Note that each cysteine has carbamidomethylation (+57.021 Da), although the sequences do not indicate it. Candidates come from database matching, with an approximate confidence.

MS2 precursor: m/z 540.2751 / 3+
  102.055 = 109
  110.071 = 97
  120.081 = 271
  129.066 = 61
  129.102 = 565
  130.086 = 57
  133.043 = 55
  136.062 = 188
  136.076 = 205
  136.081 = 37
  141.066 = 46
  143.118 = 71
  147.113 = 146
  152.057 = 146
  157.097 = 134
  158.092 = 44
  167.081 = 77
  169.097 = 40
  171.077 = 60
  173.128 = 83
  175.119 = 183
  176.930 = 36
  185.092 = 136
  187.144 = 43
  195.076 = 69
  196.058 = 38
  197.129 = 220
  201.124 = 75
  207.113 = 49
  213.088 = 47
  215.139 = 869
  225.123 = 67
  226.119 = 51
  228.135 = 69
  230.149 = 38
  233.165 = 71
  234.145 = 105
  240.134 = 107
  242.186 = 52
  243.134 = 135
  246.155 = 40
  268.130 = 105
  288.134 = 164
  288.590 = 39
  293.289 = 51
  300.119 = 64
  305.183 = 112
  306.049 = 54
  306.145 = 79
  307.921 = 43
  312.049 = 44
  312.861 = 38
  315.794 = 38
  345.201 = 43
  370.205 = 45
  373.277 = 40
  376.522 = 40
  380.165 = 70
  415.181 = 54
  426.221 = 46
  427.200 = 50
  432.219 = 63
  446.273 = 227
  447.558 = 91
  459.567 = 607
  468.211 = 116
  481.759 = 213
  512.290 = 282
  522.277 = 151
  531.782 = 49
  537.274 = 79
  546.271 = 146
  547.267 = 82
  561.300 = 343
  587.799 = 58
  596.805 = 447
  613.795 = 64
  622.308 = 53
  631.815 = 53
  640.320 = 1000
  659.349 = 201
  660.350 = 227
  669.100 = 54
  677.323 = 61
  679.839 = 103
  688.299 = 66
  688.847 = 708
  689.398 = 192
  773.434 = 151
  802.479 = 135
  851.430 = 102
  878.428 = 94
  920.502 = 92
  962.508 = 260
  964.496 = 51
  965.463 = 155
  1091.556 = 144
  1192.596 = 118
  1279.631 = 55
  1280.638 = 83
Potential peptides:
- ELPSTECLKDTVAR | 0.99
Molecular formula: C67H115N19O25S
Error: +0.2 ppm
Fragment annotation: 640.320 is y11²⁺, 215.139 is a2, 688.847 is y12²⁺, 459.567 is y12³⁺, 596.805 is y10²⁺, 561.300 is y5, 962.508 is y8, 446.273 is y4, 481.759 is y8²⁺, 689.398 is y6, 175.119 is y1, 1091.556 is y9, 185.092 is PS internal, 802.479 is y7, 243.134 is b2, 157.097 is PS-CO internal, 1192.596 is y10, 102.055 is a1, 679.839 is y12-H2O²⁺, 1280.638 is y11 isotope, 173.128 is TV-CO internal, 537.274 is y9-H2O²⁺, 167.081 is PS-H2O internal, 201.124 is TV internal, 225.123 is b2-H2O, 688.299 is PSTECL internal, 587.799 is y10-H2O²⁺, 133.043 is C(cam) immonium, 1279.631 is y11, 415.181 is PSTE internal, 242.186 is LK internal, 158.092 is y1-NH3, 345.201 is y6²⁺, 246.155 is y2

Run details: The analysed material came from Borreliella burgdorferi. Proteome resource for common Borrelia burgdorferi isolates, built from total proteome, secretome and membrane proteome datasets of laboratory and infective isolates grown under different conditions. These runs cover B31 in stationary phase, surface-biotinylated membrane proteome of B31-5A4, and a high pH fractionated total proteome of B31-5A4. Recorded for this sample: run type: fraction series; strain: B31-5A4; extract: total proteome, high pH reversed-phase fractionation; fraction: fraction 1.